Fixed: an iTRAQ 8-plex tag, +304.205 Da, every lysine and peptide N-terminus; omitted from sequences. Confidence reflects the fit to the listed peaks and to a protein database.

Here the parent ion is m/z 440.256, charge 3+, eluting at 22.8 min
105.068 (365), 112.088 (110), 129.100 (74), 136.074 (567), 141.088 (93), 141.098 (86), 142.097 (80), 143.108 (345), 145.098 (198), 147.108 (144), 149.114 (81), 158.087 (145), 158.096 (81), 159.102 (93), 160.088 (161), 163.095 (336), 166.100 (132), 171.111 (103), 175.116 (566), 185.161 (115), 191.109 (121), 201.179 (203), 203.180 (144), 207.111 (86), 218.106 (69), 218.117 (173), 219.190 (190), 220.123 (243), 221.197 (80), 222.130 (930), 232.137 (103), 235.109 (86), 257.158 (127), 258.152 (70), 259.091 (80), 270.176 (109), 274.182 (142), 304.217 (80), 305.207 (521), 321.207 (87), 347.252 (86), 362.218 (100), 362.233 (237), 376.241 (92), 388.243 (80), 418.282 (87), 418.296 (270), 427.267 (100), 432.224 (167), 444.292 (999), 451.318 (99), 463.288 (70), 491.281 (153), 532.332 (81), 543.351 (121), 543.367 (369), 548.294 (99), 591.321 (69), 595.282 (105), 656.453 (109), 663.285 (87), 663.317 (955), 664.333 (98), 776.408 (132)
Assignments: {"112.09": "R-NH3 immonium", "175.12": "y1", "257.16": "y2-NH3", "274.18": "y2", "362.23": "b1", "427.27": "y4-NH3", "444.29": "y4", "463.29": "a2", "491.28": "b2", "543.37": "y5", "548.29": "b3", "656.45": "y6", "663.32": "b4", "776.41": "b5"}
What it could be:
1) GEGDLVGIVR (prob. 99%)
Modifications: only the fixed ones | Calculated monoisotopic mass: 1317.7559 Da | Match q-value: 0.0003 | From protein: CBS domain-containing protein (TEU_04775, A0A097QT94) | Location: 260-269 | Observed mass: 1317.746 Da

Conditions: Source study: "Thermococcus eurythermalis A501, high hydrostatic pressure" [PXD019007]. The biological material was derived from Thermococcus eurythermalis. Experimental condition: strain: A501; material: cells; medium: Thermococcales rich medium; genome: CP008887-CP008888. Protease used: trypsin. Data acquired on TripleTOF 5600.